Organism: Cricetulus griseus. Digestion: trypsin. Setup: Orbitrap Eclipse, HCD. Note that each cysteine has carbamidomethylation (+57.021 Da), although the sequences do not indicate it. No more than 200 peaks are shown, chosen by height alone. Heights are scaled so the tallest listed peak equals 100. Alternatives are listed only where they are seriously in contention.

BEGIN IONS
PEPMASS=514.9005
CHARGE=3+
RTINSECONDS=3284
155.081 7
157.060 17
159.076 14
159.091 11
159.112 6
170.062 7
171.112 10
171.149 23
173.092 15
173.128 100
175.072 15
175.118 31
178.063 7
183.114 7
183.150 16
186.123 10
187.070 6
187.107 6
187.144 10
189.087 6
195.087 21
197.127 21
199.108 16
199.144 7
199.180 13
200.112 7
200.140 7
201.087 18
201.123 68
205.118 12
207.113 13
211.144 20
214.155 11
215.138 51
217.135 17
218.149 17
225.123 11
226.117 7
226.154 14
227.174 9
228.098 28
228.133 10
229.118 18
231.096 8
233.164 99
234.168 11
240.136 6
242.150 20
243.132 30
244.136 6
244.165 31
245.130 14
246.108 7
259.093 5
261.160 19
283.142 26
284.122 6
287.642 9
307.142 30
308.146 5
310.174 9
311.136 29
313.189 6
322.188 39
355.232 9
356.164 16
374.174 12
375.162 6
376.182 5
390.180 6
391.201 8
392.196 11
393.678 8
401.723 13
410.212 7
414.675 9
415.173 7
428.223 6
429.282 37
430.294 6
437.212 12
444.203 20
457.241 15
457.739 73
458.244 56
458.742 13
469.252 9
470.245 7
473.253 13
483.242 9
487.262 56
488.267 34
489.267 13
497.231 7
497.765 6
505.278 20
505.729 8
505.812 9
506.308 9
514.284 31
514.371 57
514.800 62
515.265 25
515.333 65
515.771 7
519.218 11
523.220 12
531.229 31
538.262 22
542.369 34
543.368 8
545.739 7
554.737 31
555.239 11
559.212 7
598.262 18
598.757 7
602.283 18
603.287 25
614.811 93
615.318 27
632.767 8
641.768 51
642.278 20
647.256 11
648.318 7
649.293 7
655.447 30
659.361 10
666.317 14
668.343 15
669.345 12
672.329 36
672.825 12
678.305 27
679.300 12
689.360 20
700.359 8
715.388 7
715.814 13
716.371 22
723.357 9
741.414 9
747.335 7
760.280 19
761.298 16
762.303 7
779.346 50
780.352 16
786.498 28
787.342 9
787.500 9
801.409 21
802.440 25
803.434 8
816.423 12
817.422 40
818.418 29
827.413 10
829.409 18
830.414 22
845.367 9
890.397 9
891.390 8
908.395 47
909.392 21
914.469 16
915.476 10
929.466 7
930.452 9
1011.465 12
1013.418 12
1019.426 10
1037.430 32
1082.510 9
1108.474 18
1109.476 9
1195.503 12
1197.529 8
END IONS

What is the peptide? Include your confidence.
1. LFSSAEETFSHCK (firm)

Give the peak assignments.
228.10: int SSA-H2O
233.16: a2
234.17: a2 13C
246.11: int SSA
261.16: b2
307.14: y2
308.15: y2 13C
390.18: y6^2
444.20: y3
519.22: y8^2
531.23: y4
545.74: y9-H2O^2
554.74: y9^2
555.24: y9^2 13C
598.26: y10^2
632.77: y11-H2O^2
641.77: y11^2
678.31: y5
779.35: y6
780.35: y6 13C
890.40: y7-H2O
908.40: y7
909.39: y7 13C
1019.43: y8-H2O
1037.43: y8
1108.47: y9
1109.48: y9 13C
1195.50: y10

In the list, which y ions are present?
y2, y3, y4, y5, y6, y7, y8, y9, y10 and y11.